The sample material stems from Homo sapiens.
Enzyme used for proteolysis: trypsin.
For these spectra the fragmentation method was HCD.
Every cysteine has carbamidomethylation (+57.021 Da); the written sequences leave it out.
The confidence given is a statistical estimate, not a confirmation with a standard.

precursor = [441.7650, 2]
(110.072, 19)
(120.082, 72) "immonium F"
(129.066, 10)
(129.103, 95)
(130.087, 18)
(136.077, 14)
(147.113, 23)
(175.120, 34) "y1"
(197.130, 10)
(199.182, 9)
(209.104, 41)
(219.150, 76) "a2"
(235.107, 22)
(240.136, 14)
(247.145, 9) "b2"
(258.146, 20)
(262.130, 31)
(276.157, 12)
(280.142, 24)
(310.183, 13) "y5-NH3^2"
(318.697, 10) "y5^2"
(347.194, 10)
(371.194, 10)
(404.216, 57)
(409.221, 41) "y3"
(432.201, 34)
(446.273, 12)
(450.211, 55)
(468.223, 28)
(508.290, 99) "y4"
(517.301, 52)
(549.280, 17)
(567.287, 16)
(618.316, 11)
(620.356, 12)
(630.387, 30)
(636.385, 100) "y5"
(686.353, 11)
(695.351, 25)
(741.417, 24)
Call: FVKVFSR (fairly confident)
PTMs: none
Precursor mass error: +3.5 ppm
Matched intensity: 37%
Bonds covered: 4 of 6
Residues whose order the peaks leave open: F1-V2, F5-S6